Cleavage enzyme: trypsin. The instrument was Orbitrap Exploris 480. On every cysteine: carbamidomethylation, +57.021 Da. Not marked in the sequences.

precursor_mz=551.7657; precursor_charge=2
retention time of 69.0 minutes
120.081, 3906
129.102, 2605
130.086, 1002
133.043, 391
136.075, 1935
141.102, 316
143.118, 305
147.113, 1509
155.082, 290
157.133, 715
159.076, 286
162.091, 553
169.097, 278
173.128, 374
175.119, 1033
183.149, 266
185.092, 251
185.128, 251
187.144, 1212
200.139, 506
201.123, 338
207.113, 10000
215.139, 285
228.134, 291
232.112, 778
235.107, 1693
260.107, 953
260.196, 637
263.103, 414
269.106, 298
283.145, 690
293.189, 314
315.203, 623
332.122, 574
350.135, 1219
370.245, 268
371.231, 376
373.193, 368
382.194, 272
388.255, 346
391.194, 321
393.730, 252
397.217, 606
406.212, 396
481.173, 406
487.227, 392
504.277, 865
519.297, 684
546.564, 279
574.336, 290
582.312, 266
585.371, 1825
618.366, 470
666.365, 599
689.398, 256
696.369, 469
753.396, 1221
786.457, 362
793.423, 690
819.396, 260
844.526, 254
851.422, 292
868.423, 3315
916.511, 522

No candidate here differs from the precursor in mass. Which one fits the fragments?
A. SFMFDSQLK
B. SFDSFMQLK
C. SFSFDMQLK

SFDSFMQLK, choice B. For the b and y ions, the match counts are 5 for A, 9 for B and 7 for C.

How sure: very strong
Explained peaks: 120.081 = imm F | 129.102 = y1-H2O | 130.086 = y1-NH3 | 147.113 = y1 | 207.113 = a2 | 232.112 = internal-MQ-CO | 235.107 = b2 | 260.107 = internal-MQ | 260.196 = y2 | 263.103 = internal-FD | 332.122 = b3-H2O | 350.135 = b3 | 370.245 = y3-H2O | 371.231 = y3-NH3 | 373.193 = internal-MQL | 388.255 = y3 | 481.173 = internal-DSFM | 519.297 = y4 | 666.365 = y5 | 753.396 = y6 | 868.423 = y7